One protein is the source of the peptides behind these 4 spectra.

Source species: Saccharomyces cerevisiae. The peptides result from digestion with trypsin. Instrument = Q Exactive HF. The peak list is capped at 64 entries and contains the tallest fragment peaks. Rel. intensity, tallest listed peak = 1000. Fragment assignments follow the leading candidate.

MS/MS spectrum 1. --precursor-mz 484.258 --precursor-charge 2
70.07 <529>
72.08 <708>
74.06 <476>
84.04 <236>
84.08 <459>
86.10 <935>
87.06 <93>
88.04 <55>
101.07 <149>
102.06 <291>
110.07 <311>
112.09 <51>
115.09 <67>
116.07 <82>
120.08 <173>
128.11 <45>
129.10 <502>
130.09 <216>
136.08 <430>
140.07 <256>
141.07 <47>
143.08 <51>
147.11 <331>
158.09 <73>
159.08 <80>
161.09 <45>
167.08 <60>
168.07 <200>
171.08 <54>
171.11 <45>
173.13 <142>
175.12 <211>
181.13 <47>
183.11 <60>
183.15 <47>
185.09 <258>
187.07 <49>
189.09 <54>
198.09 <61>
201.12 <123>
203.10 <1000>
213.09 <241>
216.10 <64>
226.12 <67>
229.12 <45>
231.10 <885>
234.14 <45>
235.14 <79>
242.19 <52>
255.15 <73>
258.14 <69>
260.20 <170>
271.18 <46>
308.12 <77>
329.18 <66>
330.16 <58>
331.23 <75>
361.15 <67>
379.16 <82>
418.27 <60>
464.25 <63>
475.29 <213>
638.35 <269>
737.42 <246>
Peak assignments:
- imm(V), 72.08
- a_1, 74.06
- imm(E-H2O), 84.04
- imm(K-NH3), 84.08
- imm(L/I), 86.10
- imm(E), 102.06
- y_1-H2O, 129.10
- y_1-NH3, 130.09
- imm(Y), 136.08
- internal SA-H2O, 141.07
- y_1, 147.11
- internal SA, 159.08
- internal GSA-H2O, 198.09
- y_4-NH3 2+, 201.12
- a_2, 203.10
- b_2-H2O, 213.09
- internal GSA, 216.10
- internal EV, 229.12
- b_2, 231.10
- y_2-H2O, 242.19
- y_2, 260.20
- internal YGS, 308.12
- internal GSAL, 329.18
- b_3, 330.16
- y_3, 331.23
- internal YGSA, 379.16
- y_4, 418.27
- y_5, 475.29
- y_6, 638.35
- y_7, 737.42
Proposed peptide: TEVYGSALK (confident, 99%)

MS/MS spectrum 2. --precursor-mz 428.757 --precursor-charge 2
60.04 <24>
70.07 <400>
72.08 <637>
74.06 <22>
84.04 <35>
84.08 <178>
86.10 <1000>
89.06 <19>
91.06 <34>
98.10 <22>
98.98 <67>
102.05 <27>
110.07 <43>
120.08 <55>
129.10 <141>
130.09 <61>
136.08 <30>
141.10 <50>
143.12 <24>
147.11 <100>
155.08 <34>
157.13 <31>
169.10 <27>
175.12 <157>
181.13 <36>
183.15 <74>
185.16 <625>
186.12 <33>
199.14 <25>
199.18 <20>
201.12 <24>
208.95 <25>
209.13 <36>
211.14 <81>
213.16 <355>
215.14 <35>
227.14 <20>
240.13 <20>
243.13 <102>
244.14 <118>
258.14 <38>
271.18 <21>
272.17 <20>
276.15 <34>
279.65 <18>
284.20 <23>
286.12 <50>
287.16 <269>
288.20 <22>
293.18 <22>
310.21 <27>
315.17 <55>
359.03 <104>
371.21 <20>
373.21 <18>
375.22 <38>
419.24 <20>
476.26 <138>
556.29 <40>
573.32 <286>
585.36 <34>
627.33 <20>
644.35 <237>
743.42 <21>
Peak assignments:
- imm(P), 70.07
- imm(V), 72.08
- imm(L/I), 86.10
- internal AP-CO, 141.10
- internal PG, 155.08
- internal AP, 169.10
- y_1, 175.12
- a_2, 185.16
- b_2, 213.16
- y_2-NH3, 271.18
- b_3, 284.20
- internal PGM, 286.12
- y_5 2+, 287.16
- y_2, 288.20
- y_3, 419.24
- y_4, 476.26
- y_5-NH3, 556.29
- y_5, 573.32
- y_6-NH3, 627.33
- y_6, 644.35
- y_7, 743.42
Proposed peptide: LVAPGMIR (confident, 99%)

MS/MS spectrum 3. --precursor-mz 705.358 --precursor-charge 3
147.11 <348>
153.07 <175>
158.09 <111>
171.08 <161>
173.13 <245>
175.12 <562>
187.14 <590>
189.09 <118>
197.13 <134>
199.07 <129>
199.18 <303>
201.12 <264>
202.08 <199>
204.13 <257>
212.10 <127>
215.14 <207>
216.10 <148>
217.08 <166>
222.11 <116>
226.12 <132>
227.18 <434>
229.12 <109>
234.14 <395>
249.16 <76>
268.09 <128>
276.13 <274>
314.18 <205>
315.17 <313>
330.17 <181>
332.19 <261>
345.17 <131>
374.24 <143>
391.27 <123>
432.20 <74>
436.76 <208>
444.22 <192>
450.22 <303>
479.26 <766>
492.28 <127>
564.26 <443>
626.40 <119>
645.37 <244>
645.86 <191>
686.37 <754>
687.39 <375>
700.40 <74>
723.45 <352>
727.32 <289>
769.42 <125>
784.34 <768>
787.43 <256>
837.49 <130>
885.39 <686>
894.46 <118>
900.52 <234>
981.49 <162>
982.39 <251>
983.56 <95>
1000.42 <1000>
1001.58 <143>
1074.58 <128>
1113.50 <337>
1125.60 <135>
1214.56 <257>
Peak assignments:
- y_1, 147.11
- y_2, 234.14
- internal NSL, 315.17
- internal DLT, 330.17
- y_3-H2O, 345.17
- y_4-H2O, 432.20
- y_4, 450.22
- b_9-H2O 2+, 492.28
- y_5, 564.26
- b_6, 700.40
- y_6, 727.32
- b_7-H2O, 769.42
- y_7, 784.34
- b_7, 787.43
- y_8, 885.39
- b_8, 900.52
- b_9-H2O, 983.56
- y_9, 1000.42
- y_10, 1113.50
- y_11, 1214.56
Proposed peptide: KKDLTNSLTLDTGYNSESK (confident, 99%)

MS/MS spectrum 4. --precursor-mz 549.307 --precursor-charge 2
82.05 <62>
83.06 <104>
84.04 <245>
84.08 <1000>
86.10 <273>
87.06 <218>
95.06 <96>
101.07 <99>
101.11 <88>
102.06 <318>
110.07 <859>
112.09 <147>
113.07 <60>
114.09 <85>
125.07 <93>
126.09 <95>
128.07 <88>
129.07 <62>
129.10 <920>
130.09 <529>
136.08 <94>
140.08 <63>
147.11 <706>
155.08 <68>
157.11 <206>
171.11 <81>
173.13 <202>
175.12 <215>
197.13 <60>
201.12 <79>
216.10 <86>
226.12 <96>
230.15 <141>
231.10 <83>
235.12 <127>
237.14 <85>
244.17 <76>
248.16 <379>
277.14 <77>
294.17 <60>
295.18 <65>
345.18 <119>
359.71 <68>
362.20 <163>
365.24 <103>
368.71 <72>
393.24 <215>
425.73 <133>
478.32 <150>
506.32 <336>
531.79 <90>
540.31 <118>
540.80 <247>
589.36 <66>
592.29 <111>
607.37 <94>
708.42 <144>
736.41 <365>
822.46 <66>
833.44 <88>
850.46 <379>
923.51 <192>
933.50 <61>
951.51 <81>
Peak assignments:
- imm(E-H2O), 84.04
- imm(K-NH3), 84.08
- imm(L/I), 86.10
- imm(N), 87.06
- imm(K), 101.11
- imm(E), 102.06
- imm(H), 110.07
- imm(R-NH3), 112.09
- y_1-H2O, 129.10
- y_1-NH3, 130.09
- y_1, 147.11
- internal NT, 216.10
- y_2-H2O, 230.15
- internal TE, 231.10
- internal HV, 237.14
- y_2, 248.16
- b_2-NH3, 277.14
- b_2, 294.17
- b_5-H2O 2+, 295.18
- y_3-NH3, 345.18
- b_6-H2O 2+, 359.71
- y_3, 362.20
- a_3, 365.24
- b_6 2+, 368.71
- b_3, 393.24
- b_7 2+, 425.73
- a_4, 478.32
- b_4, 506.32
- precursor-NH3 2+, 540.80
- b_5-H2O, 589.36
- y_5, 592.29
- b_5, 607.37
- a_6, 708.42
- b_6, 736.41
- a_7, 822.46
- b_7-NH3, 833.44
- b_7, 850.46
- a_8, 923.51
- b_8-H2O, 933.50
- b_8, 951.51
Proposed peptide: RHVITENTK (confident, 99%)

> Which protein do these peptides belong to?
DUB-associated factor 1 (DUF1, Q99247).

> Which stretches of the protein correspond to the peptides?
RHVITENTK (442-450), TEVYGSALK (511-519), KKDLTNSLTLDTGYNSESK (569-587), LVAPGMIR (1028-1035).

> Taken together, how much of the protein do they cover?
They account for 45 of the protein's 1116 residues (4%).